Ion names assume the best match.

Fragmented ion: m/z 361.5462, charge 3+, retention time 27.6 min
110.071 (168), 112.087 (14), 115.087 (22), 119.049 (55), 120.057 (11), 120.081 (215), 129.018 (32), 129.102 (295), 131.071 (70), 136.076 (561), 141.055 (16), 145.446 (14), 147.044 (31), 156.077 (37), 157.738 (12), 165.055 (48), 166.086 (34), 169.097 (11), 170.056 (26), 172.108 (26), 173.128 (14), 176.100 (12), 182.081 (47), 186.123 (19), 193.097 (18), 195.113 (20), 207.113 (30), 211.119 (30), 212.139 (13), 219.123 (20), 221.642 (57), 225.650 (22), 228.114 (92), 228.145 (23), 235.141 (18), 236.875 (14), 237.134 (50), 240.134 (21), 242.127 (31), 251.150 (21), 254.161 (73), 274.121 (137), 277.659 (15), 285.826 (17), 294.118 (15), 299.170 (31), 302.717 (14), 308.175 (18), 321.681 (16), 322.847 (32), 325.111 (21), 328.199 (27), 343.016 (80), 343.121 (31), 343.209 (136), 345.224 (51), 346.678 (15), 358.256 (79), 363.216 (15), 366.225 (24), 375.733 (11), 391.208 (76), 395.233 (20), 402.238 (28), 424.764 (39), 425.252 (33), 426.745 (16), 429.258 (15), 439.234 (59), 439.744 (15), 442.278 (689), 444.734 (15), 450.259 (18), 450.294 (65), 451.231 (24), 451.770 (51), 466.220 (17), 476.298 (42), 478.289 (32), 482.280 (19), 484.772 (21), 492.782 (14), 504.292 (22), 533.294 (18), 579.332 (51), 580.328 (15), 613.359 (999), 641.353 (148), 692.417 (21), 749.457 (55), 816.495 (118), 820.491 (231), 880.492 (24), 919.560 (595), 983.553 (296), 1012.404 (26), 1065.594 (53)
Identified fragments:
H immonium 110.071
R-NH3 immonium 112.087
Y immonium 136.076
a2 207.113
y4++ 221.642
y3-NH3 328.199
y3 345.224
a3 363.216
b3 391.208
y7++ 424.764
y4-NH3 425.252
y4 442.278
y8-NH3++ 451.770
a4 476.298
int ARLH 478.289
b4 504.292
y5 579.332
a5 613.359
b5 641.353
y6 692.417
y8 919.560
Proposed peptides:
- YARLHPRAV - 99%
Mods: none | Monoisotopic mass: 1081.6145 Da | Mass error: +2.1 ppm | Explained intensity: 52% | Bond coverage: 6 of 8 | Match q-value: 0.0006 | Protein: Ubiquitin-ribosomal protein eL40 fusion protein (UBA52, P62987) | Residues: 100-108 | Taxon: Homo sapiens | Neutral mass: 1081.617 Da

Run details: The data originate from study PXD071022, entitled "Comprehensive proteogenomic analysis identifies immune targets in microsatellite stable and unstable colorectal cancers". The material is from Homo sapiens. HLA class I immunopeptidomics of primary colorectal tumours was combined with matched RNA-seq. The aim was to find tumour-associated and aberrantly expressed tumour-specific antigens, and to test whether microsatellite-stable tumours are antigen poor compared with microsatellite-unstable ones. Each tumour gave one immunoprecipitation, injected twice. Recorded for this sample: material: primary tumor tissue (colon); clinical group: colorectal adenocarcinoma; extract: HLA class I peptides (W6/32 immunoprecipitation). These are peptides measured without any protease digest. The mass spectrometer used for acquisition was Orbitrap Ascend.